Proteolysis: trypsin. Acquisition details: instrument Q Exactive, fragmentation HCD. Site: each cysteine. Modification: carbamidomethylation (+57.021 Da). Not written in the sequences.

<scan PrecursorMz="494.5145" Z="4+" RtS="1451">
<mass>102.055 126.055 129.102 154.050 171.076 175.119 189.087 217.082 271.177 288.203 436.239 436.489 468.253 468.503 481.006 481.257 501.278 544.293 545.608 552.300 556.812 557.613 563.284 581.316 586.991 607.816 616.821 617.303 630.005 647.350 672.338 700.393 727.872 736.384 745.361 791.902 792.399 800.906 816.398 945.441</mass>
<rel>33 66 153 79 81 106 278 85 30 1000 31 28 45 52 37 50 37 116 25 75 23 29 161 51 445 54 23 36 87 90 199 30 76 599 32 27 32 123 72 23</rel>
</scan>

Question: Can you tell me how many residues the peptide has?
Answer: Length: 16 residues.

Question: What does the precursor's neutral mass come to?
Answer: 1974.029 Da, from (m/z − 1.00728) × 4.

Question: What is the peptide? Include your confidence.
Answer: SEKERLEAQTRPFDIR
Match confidence: high

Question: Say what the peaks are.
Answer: immonium E at 102.055, y1 at 175.119, a2 at 189.087, b2 at 217.082, y2-NH3 at 271.177, y2 at 288.203, y12 3+ at 501.278, y13 3+ at 544.293, y9 2+ at 552.300, b14 3+ at 563.284, y14 3+ at 586.991, y10-H2O 2+ at 607.816, y10 2+ at 616.821, y15 3+ at 630.005, y5 at 647.350

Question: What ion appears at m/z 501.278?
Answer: m/z: 501.278 | Ion: y12 3+ | Description: the last 12 residues (RLEAQTRPFDIR), charge 3+

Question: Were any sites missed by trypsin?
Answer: Missed sites: 2, after K3 and R5.

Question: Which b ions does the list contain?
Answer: b2 and b14.